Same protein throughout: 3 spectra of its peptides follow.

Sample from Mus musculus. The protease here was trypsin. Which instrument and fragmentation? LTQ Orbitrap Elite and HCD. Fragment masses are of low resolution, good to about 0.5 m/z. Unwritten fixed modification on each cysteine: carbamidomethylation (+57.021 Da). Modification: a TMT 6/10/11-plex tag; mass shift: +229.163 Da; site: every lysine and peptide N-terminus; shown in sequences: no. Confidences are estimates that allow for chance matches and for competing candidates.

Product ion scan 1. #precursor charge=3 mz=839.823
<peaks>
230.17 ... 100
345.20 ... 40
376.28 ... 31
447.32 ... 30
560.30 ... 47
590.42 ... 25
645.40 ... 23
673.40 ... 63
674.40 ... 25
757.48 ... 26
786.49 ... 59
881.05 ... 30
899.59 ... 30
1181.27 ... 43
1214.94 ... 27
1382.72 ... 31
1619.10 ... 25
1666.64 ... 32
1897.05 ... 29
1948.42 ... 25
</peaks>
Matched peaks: {"y1": 376.28, "y2": 447.32, "y4": 757.48, "y9": 1619.10, "b1": 345.20, "b3": 560.30, "b4": 673.40, "b5": 786.49, "b6": 899.59, "b11^2": 881.05, "a4": 645.40, "b4 13C": 674.40}
Likeliest peptide: DTNLLILFKEDYFAK (firm)

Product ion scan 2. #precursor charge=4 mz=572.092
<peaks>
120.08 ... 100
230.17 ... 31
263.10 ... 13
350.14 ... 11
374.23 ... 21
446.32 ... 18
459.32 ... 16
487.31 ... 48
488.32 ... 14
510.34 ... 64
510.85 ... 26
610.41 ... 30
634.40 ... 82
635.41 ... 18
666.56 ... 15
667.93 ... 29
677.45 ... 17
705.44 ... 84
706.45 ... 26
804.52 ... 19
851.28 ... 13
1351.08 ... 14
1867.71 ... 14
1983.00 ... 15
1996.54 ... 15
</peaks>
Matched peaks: {"y4^2": 446.32, "y5^2": 510.34, "y7^2": 610.41, "y8^2": 667.93, "b2": 374.23, "b3": 487.31, "b4": 634.40, "b5": 705.44, "a3": 459.32, "a5": 677.45, "b6 or y3": 804.52, "Imm-F": 120.08, "b3 13C": 488.32, "b4 13C": 635.41, "b5 13C": 706.45}
Likeliest peptide: GSIFAVFDSIQSAKK (firm)

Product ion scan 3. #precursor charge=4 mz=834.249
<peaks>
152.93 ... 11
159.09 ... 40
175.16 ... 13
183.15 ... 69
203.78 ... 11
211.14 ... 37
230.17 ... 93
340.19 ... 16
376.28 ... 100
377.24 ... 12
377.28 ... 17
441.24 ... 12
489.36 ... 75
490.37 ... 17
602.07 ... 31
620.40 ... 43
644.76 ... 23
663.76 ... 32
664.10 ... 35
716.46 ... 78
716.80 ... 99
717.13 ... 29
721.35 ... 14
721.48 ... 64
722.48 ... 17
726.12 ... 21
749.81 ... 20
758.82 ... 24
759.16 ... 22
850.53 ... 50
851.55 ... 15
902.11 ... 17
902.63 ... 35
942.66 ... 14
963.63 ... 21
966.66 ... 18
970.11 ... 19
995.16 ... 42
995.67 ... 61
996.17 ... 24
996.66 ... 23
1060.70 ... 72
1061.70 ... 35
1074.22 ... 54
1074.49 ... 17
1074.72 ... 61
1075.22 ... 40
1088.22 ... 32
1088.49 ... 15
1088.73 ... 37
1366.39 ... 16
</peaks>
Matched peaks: {"y1": 376.28, "y2": 489.36, "y3": 620.40, "y4": 721.48, "y5": 850.53, "y6": 963.63, "y7": 1060.70, "b9^2": 902.11, "b10^2": 966.66, "b10^3": 644.76, "b11^2": 995.16, "b11^3": 664.10, "b12^2": 1088.22, "b12^3": 726.12, "b13^3": 758.82, "Imm-W": 159.09, "y4 13C": 722.48, "y5 13C": 851.55, "y7 13C": 1061.70}
Likeliest peptide: FLKEQIKLDEGWVPLETMIK (firm)

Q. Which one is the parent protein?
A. Lupus La protein homolog (Ssb, P32067).

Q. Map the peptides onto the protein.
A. FLKEQIKLDEGWVPLETMIK (35-54), GSIFAVFDSIQSAKK (152-166), DTNLLILFKEDYFAK (177-191).

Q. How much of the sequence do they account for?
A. Of the 415 residues in the protein, the peptides cover 50, or 12%.